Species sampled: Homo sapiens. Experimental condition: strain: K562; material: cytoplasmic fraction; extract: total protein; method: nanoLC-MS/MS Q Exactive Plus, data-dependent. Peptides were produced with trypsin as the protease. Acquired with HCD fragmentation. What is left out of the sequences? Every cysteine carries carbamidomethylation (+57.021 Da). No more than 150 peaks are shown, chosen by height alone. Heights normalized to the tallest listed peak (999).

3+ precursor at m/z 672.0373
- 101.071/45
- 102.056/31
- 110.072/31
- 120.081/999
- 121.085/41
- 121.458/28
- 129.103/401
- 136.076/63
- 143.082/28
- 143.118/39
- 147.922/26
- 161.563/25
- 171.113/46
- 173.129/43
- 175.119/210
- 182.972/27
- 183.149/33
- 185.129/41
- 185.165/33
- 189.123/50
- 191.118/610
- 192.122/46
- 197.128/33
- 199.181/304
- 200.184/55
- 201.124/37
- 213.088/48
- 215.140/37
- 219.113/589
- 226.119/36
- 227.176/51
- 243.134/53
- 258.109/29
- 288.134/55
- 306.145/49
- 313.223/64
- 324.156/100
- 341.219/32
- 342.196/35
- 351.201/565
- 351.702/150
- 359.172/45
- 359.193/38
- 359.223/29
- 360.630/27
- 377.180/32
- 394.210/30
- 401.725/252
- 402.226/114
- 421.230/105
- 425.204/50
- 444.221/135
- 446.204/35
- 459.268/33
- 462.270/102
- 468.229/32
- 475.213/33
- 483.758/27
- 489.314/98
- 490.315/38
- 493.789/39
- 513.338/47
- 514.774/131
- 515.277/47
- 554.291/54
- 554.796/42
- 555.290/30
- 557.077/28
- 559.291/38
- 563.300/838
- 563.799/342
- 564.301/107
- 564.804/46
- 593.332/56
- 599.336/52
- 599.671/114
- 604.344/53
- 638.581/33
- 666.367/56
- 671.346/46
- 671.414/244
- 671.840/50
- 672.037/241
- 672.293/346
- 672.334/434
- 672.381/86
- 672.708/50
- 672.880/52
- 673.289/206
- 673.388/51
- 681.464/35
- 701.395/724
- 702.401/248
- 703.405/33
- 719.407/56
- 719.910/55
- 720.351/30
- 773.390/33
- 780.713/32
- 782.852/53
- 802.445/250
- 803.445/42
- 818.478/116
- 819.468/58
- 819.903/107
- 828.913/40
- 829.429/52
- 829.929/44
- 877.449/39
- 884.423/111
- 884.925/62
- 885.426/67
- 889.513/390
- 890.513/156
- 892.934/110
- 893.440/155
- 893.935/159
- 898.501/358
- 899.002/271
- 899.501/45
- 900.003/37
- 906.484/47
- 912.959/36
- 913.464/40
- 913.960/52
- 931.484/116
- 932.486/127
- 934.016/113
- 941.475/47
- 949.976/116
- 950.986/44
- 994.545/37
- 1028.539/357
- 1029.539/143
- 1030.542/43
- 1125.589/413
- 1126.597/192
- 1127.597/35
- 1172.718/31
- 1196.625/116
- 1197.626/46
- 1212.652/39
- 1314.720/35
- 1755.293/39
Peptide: FASASIKIAPPETPDSKVR, 99%
Elemental formula: C90H148N24O28
Bond coverage: 14 of 18
Protein match: Insulin-like growth factor 2 mRNA-binding protein 1 (IGF2BP1, Q9NZI8)
Taxon: Homo sapiens
Precursor neutral mass: 2013.090 Da
Order taken from the database: S5-I6, K7-I8, S16-V18
Peak identities: 120.081 (immonium F), 563.300 (y10++), 701.395 (y6), 191.118 (a2), 219.113 (b2), 351.201 (y6++), 1125.589 (y10), 889.513 (b9), 898.501 (y17++), 1028.539 (y9), 563.799 (y10++ isotope), 899.002 (y17++ isotope), 401.725 (y7++), 802.445 (y7), 702.401 (y6 isotope), 672.037 (precursor+++), 175.119 (y1), 1126.597 (y10 isotope), 890.513 (b9 isotope), 351.702 (y6++ isotope), 1029.539 (y9 isotope), 514.774 (y9++), 932.486 (y8 isotope), 818.478 (b8), 931.484 (y8), 1196.625 (y11), 402.226 (y7++ isotope), 934.016 (y18++), 564.301 (y10++ 2nd isotope), 324.156 (int. PPE), 489.314 (y4), 313.223 (int. KIA), 819.468 (y15++), 719.407 (y13++), 666.367 (precursor-NH3+++), 288.134 (b3-H2O), 719.910 (y13++ isotope), 554.291 (y10-H2O++), 604.344 (y5), 599.336 (y17+++), 425.204 (int. PPET), 306.145 (b3), 213.088 (int. PD), 515.277 (y9++ isotope), 564.804 (y10++ 3rd isotope), 1197.626 (y11 isotope), 192.122 (a2 isotope), 359.172 (b4-H2O), 899.501 (y17++ 2nd isotope), 173.129 (int. SI-CO), 1030.542 (y9 2nd isotope), 803.445 (y7 isotope), 554.796 (y10-H2O++ isotope), 185.129 (int. IA), 121.085 (immonium F isotope), 493.789 (b10++), 1212.652 (b12), 490.315 (y4 isotope), 359.193 (int. SASI), 559.291 (b6-H2O), 201.124 (int. SI), 900.003 (y17++ 3rd isotope), 342.196 (y6-H2O++), 1127.597 (y10 2nd isotope), 446.204 (b5-H2O), 703.405 (y6 2nd isotope), 377.180 (b4), 102.056 (immonium E)